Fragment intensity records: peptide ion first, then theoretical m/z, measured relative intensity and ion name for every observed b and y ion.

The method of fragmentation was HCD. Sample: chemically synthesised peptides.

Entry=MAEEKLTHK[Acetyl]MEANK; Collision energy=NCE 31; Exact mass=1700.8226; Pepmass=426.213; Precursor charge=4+
m/z 147.113: 999 "y1";
m/z 203.085: 250 "b2";
m/z 261.156: 500 "y2";
m/z 332.127: 210 "b3";
m/z 332.193: 619 "y3";
m/z 381.694: 120 "y6++";
m/z 450.224: 559 "y7++";
m/z 461.235: 699 "y4";
m/z 500.748: 579 "y8++";
m/z 524.268: 849 "y13+++";
m/z 555.784: 220 "b9++";
m/z 557.290: 619 "y9++";
m/z 592.276: 969 "y5";
m/z 621.337: 490 "y10++";
m/z 685.858: 749 "y11++";
m/z 750.380: 100 "y12++";
m/z 762.381: 719 "y6";
m/z 899.440: 210 "y7";
m/z 1000.488: 250 "y8";
m/z 1113.572: 80 "y9"
END

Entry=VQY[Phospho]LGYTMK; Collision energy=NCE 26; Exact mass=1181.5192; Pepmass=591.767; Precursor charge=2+
m/z 147.113: 130 "y1";
m/z 228.134: 350 "b2";
m/z 278.153: 60 "y2";
m/z 379.201: 120 "y3";
m/z 471.164: 200 "b3";
m/z 542.233: 390 "y8++";
m/z 584.248: 40 "b4";
m/z 599.286: 220 "y5";
m/z 712.370: 220 "y6";
m/z 955.399: 999 "y7";
m/z 1083.458: 90 "y8"
END

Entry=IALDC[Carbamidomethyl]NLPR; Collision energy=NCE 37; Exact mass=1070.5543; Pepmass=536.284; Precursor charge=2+
m/z 175.119: 100 "y1";
m/z 185.128: 529 "b2";
m/z 272.172: 390 "y2";
m/z 298.213: 10 "b3";
m/z 330.168: 30 "y5++";
m/z 385.256: 110 "y3";
m/z 499.299: 180 "y4";
m/z 659.329: 839 "y5";
m/z 687.313: 30 "b6";
m/z 774.356: 999 "y6";
m/z 887.440: 889 "y7";
m/z 958.477: 769 "y8"
END

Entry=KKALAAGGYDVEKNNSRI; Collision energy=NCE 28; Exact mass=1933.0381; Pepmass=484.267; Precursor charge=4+
m/z 129.102: 70 "b2++";
m/z 256.681: 40 "b5++";
m/z 257.197: 20 "b2";
m/z 292.200: 70 "b6++";
m/z 320.711: 20 "b7++";
m/z 328.234: 20 "b3";
m/z 366.212: 50 "y6++";
m/z 375.235: 30 "y3";
m/z 413.211: 90 "y10+++";
m/z 430.733: 80 "y7++";
m/z 432.218: 20 "y11+++";
m/z 441.318: 50 "b4";
m/z 451.225: 30 "y12+++";
m/z 474.904: 50 "y13+++";
m/z 480.267: 430 "y8++";
m/z 488.267: 60 "b10++";
m/z 489.278: 40 "y4";
m/z 512.355: 180 "b5";
m/z 537.781: 629 "y9++";
m/z 583.393: 70 "b6";
m/z 602.322: 10 "b12++";
m/z 602.655: 20 "y17+++";
m/z 603.321: 130 "y5";
m/z 619.312: 210 "y10++";
m/z 640.414: 30 "b7";
m/z 647.823: 290 "y11++";
m/z 676.334: 999 "y12++";
m/z 697.436: 40 "b8";
m/z 711.852: 280 "y13++";
m/z 731.416: 70 "y6";
m/z 747.371: 50 "y14++";
m/z 860.458: 60 "y7";
m/z 959.527: 20 "y8";
m/z 1074.554: 10 "y9"
END

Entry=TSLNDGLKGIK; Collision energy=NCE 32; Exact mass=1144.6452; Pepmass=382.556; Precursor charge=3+
m/z 147.113: 780 "y1";
m/z 189.087: 520 "b2";
m/z 223.160: 27 "y4++";
m/z 260.197: 110 "y2";
m/z 279.702: 27 "y5++";
m/z 308.213: 329 "y6++";
m/z 317.218: 903 "y3";
m/z 365.727: 246 "y7++";
m/z 422.748: 684 "y8++";
m/z 445.313: 588 "y4";
m/z 479.290: 287 "y9++";
m/z 522.806: 150 "y10++";
m/z 558.397: 123 "y5";
m/z 615.419: 780 "y6";
m/z 730.446: 698 "y7";
m/z 844.489: 999 "y8"
END

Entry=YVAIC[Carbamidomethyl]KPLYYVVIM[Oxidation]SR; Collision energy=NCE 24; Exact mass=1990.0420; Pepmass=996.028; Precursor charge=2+
m/z 263.139: 67 "b2";
m/z 334.176: 200 "b3";
m/z 447.260: 67 "b4";
m/z 607.291: 133 "b5";
m/z 692.886: 67 "y11++";
m/z 735.386: 200 "b6";
m/z 772.902: 200 "y12++";
m/z 829.444: 266 "y13++";
m/z 864.962: 466 "y14++";
m/z 883.471: 67 "y7";
m/z 1256.671: 999 "y10";
m/z 1384.766: 200 "y11";
m/z 1544.796: 200 "y12"
END

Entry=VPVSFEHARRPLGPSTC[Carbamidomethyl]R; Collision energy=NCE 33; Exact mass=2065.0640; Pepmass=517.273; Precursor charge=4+
m/z 175.119: 20 "y1";
m/z 197.128: 80 "b2";
m/z 469.918: 50 "y12+++";
m/z 561.955: 40 "y14+++";
m/z 590.965: 999 "y15+++";
m/z 620.282: 10 "y5";
m/z 623.988: 869 "y16+++";
m/z 656.339: 789 "y17+++";
m/z 887.440: 20 "y8"
END

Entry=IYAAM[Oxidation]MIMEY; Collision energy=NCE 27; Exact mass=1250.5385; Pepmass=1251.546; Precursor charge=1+
m/z 277.155: 30 "b2";
m/z 348.192: 80 "b3";
m/z 419.229: 130 "b4";
m/z 442.164: 50 "y3";
m/z 555.248: 30 "y4";
m/z 566.264: 230 "b5";
m/z 686.289: 20 "y5";
m/z 697.305: 999 "b6";
m/z 810.389: 509 "b7";
m/z 833.324: 50 "y6";
m/z 904.361: 20 "y7";
m/z 941.429: 150 "b8";
m/z 1070.472: 120 "b9"
END

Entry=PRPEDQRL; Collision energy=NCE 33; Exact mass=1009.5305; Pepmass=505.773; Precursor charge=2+
m/z 132.102: 30 "y1";
m/z 254.161: 120 "b2";
m/z 379.196: 20 "y6++";
m/z 416.262: 879 "y3";
m/z 440.225: 90 "b7++";
m/z 480.257: 60 "b4";
m/z 531.289: 20 "y4";
m/z 595.283: 999 "b5";
m/z 723.342: 60 "b6";
m/z 757.384: 180 "y6"
END